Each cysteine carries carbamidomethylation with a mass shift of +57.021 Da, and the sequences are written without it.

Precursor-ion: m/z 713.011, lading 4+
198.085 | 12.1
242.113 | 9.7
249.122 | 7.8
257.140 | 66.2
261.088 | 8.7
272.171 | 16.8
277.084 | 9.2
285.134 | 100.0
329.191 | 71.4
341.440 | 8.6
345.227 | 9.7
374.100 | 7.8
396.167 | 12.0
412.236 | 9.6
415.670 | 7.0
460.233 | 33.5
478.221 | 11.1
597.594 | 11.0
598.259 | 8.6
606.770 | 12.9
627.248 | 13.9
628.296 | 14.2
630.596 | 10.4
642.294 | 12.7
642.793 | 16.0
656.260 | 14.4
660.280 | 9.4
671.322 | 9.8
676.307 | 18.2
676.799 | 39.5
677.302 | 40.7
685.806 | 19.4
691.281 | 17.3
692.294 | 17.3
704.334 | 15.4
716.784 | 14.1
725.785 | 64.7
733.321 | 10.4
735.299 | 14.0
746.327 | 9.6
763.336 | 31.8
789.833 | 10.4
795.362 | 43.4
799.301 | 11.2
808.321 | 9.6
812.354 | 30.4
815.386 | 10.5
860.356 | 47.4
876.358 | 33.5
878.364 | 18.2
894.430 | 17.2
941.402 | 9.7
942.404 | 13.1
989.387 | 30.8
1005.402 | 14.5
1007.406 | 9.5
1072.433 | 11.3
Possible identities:
1. HFESTGRAS(+79.97)AEGAS(+79.97)M(+15.99)M(+15.99)EDSSEMGPR, probability 65%
2. HFES(+79.97)TGRASAEGAS(+79.97)M(+15.99)M(+15.99)EDSSEMGPR, probability 25%
3. HFEST(+79.97)GRASAEGAS(+79.97)M(+15.99)M(+15.99)EDSSEMGPR, probability 10%
The site of the modification is ambiguous.
Ion assignments under the best match: 285.134 b2+, 329.191 y3+, 257.140 a2+, 725.785 b14-H3PO4++, 860.356 y8-H2O+, 460.233 y4+, 763.336 y7+, 989.387 y9-H2O+, 878.364 y8+, 676.307 y6+, 691.281 b13++, 272.171 y2+, 642.793 b13-H3PO4++ iso1, 627.248 b11++, 606.770 b12-H3PO4++, 642.294 b13-H3PO4++, 396.167 b3-H2O+, 799.301 b15-H3PO4++, 478.221 b9-H3PO4++, 1007.406 y9+, 277.084 int. M(+15.99)E, 261.088 int. EM

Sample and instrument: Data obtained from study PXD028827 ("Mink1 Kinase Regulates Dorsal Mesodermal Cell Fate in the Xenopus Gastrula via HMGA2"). Origin (species): Xenopus tropicalis. Experimental condition: material: whole embryo lysate, soluble fraction; genotype: mink1 crispant; treatment: Cas9 with mink1 sgRNA injection; time: stage 12. Instrument = LTQ Orbitrap Elite.